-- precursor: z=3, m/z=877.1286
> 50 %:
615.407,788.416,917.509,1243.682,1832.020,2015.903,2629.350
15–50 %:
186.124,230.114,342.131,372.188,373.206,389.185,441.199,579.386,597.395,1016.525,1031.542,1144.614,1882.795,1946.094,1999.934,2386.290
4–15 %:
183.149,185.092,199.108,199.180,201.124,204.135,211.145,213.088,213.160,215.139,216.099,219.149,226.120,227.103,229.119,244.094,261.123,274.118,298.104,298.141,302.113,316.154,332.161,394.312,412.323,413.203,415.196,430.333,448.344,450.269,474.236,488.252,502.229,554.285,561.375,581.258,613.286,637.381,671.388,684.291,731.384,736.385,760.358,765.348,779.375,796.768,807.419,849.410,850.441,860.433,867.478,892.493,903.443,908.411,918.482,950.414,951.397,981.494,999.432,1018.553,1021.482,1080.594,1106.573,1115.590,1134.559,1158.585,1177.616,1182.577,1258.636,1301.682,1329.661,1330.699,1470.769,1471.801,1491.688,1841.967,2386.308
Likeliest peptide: GADPEDVIVSAFK(+57.02)VLDPEGTGSIKK, probability 35%
Precursor neutral mass: 2628.364 Da
Annotation: 216.099: a3, 244.094: b3, 684.291: b7, 867.478: y16 2+, 1031.542: y10, 1080.594: y20 2+, 1144.614: y11, 1243.682: y12, 1946.094: y18, 2386.290: y22

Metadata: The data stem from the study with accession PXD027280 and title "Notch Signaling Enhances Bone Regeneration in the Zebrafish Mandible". Sample: Danio rerio. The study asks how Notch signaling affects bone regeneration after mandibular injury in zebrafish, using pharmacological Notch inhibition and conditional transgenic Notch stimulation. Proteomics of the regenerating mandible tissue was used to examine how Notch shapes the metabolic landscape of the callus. Sample details: material: regenerating mandible tissue. Digested with trypsin. Which instrument? Q Exactive HF. Where isotope peaks gave a fragment's charge, it was converted to its singly charged m/z.